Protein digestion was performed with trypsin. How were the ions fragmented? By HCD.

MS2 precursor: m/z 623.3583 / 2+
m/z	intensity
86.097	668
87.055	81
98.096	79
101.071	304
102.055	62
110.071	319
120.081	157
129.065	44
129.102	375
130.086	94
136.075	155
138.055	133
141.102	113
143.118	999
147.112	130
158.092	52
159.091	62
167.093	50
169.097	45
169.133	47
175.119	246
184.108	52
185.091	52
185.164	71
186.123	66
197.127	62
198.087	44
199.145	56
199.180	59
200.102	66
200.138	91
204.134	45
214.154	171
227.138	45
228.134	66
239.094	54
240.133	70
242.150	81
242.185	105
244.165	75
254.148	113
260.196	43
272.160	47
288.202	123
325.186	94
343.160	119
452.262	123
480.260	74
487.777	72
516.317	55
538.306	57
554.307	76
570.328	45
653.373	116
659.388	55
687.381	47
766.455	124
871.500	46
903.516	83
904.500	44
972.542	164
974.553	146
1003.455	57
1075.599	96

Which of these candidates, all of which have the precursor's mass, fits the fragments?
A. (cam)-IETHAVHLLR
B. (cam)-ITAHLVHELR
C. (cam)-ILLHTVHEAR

B.

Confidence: 0.85
Matched peaks:
* 143.118 = a1
* 86.097 = imm. L/I
* 110.071 = imm. H
* 175.119 = y1
* 974.553 = y8
* 766.455 = y6
* 452.262 = y7(2+)
* 288.202 = y2
* 653.373 = y5
* 254.148 = b2-H2O
* 1075.599 = y9
* 325.186 = b3-H2O
* 903.516 = y7
* 554.307 = y4
* 244.165 = a2
* 480.260 = b4
* 487.777 = y8(2+)
* 102.055 = imm. E
* 538.306 = y9(2+)
* 158.092 = y1-NH3
* 272.160 = b2